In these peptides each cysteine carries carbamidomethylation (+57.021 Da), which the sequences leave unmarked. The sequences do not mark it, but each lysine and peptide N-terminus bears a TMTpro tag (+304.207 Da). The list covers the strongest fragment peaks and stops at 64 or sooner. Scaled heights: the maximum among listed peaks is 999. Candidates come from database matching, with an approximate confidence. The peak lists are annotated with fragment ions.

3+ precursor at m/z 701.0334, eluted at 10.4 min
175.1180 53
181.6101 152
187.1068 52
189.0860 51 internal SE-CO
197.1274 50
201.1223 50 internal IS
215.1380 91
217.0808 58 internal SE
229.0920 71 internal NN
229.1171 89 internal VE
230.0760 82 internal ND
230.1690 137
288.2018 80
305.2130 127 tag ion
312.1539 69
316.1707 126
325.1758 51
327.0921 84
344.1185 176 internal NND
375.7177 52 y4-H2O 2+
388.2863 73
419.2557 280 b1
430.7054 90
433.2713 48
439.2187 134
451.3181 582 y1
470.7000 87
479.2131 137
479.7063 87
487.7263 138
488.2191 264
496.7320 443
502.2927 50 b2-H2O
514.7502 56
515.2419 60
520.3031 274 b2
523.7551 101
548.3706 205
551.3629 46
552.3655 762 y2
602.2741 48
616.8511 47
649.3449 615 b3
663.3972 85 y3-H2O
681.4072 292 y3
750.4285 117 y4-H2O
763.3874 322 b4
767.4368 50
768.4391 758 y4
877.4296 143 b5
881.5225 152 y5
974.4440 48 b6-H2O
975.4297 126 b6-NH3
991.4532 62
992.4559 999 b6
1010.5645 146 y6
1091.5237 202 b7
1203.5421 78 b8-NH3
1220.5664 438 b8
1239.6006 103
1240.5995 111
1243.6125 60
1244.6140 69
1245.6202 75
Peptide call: NTENNDVEISETK (confidence 99%)
Mods: only the fixed ones
Mass error: -2.3 ppm
Share of listed intensity explained: 67%
Bonds covered: 12 of 12
Protein match: Telomere-associated protein RIF1 (RIF1, Q5UIP0)
Species: Homo sapiens
Precursor neutral mass: 2100.078 Da

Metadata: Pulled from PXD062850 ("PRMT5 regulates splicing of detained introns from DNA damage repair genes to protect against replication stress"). The sample under study is from Homo sapiens. Conditions of this sample: material: Merkel cell carcinoma cells. Protein digestion was performed with trypsin. The spectra come from Orbitrap Eclipse, and fragmentation was by HCD.